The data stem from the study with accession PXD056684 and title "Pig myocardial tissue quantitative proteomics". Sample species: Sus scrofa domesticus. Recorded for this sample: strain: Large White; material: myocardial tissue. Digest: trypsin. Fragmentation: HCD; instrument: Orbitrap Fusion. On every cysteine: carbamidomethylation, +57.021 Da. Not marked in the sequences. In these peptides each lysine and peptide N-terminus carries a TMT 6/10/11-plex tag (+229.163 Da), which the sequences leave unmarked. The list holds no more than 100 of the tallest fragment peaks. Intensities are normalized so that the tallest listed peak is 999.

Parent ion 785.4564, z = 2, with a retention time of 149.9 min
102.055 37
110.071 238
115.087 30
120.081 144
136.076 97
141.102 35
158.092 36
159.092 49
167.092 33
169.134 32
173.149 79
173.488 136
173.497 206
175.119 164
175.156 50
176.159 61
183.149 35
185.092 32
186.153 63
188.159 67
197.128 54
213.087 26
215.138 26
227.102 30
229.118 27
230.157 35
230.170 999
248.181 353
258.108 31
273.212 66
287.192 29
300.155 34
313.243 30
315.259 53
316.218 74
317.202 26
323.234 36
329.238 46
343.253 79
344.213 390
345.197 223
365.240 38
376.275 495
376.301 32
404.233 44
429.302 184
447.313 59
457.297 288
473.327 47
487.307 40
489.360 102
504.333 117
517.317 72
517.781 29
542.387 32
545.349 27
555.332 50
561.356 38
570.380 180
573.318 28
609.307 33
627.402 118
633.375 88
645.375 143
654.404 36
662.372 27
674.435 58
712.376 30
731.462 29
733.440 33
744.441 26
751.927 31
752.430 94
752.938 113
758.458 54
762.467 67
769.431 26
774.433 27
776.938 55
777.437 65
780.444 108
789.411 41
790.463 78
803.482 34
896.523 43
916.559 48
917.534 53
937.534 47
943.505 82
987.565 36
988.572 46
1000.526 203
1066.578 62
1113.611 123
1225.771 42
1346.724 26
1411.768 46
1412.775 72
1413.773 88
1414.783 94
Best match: NIIGYFEQK (confidence 99%)
PTMs: only the fixed ones
Formula: C68[13C]8H118N14[15N]2O19
Matched peaks:
376.275: y1
504.333: y2
633.375: y3
780.444: y4
943.505: y5
1000.526: y6
1113.611: y7
344.213: b1
457.297: b2
570.380: b3
627.402: b4
790.463: b5
937.534: b6
1066.578: b7
487.307: y2-NH3
316.218: a1
429.302: a2
542.387: a3
762.467: a5
776.938: precursor-NH3(2+)
102.055: immonium E
120.081: immonium F
136.076: immonium Y
230.170: cleaved tag
777.437: precursor-NH3(2+) M+1